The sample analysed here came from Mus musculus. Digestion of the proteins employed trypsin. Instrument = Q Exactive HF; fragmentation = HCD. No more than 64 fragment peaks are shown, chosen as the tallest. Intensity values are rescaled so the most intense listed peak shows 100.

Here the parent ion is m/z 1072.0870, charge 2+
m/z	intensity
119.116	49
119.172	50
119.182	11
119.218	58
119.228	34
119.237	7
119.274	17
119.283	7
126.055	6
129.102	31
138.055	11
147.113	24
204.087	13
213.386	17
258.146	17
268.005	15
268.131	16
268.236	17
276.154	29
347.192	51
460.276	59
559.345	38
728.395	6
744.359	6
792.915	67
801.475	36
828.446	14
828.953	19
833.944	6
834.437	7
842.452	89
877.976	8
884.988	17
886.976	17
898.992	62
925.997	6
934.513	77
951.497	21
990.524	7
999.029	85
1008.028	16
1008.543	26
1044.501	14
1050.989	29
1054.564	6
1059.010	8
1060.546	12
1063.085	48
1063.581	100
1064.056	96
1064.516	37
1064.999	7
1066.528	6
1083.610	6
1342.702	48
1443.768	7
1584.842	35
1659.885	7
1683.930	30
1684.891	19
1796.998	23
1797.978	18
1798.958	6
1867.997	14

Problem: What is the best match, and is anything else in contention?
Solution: KLELSENRISGDLEVLAEK
Match confidence: confident, 99%

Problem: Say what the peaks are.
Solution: 129.102: y1-H2O; 147.113: y1; 258.146: y2-H2O; 276.154: y2; 347.192: y3; 460.276: y4; 559.345: y5; 728.395: b13²⁺; 792.915: b14²⁺; 801.475: y7; 833.944: b15-NH3²⁺; 842.452: b15²⁺; 877.976: y16-H2O²⁺; 886.976: y16²⁺; 898.992: b16²⁺; 925.997: b17-NH3²⁺; 934.513: b17²⁺; 951.497: y17²⁺; 990.524: b18-NH3²⁺; 999.029: b18²⁺; 1008.028: y18²⁺; 1060.546: y10; 1063.085: precursor-H2O²⁺; 1063.581: precursor-NH3²⁺; 1083.610: b9; 1342.702: b12; 1443.768: y13; 1584.842: b14; 1659.885: y15; 1796.998: b16; 1867.997: b17

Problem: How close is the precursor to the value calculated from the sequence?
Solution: The m/z should be 1072.0839 in theory, so the error is +2.9 ppm.